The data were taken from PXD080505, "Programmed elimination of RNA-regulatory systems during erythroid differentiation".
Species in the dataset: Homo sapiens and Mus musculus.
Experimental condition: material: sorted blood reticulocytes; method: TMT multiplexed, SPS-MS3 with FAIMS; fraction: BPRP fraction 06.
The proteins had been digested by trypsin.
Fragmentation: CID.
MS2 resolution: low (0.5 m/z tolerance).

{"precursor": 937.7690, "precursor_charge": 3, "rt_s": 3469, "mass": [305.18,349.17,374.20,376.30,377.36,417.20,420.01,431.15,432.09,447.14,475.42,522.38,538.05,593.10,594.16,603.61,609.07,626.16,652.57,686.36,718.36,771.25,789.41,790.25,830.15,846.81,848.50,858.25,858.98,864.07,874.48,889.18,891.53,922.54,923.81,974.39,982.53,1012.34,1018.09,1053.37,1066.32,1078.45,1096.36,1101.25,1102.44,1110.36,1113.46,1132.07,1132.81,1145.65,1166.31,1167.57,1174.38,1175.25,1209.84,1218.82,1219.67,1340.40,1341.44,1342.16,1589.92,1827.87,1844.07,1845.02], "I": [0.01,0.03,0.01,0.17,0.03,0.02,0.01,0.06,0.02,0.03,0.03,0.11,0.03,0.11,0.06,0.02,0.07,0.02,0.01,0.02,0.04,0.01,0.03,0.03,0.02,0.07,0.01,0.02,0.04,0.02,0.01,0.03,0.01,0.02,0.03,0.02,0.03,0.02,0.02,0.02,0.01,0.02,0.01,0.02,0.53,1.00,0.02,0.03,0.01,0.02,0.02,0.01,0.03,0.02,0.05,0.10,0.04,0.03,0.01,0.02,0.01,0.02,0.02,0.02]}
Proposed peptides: {"[+42.0106]-MMC[+57.0215]GAPSATM[+15.9949]PATAETQEVADQVK[+229.1629]": "moderate, 65%", "[+42.0106]-M[+15.9949]MC[+57.0215]GAPSATMPATAETQEVADQVK[+229.1629]": "very weak, 15%", "[+42.0106]-MM[+15.9949]C[+57.0215]GAPSATMPATAETQEVADQVK[+229.1629]": "very weak, 15%"}
Localization is not certain.
From protein: Cystatin-B (Cstb, Q62426)
Protein positions: 1-24
Protein's organism: Mus musculus
Observed mass: 2810.285 Da
Marked peaks, taking the likeliest candidate: 376.30 = y1 | 377.36 = y1 isotope | 447.14 = b3-H2O | 475.42 = y2 | 522.38 = b4 | 593.10 = b5 | 603.61 = y3 | 718.36 = y4 | 789.41 = y5 | 830.15 = b8-H2O | 982.53 = y16^2 | 1018.09 = y17^2 | 1078.45 = b10-H2O | 1101.25 = y19-H2O^2 | 1110.36 = y19^2 | 1174.38 = y21^2 | 1218.82 = b23^2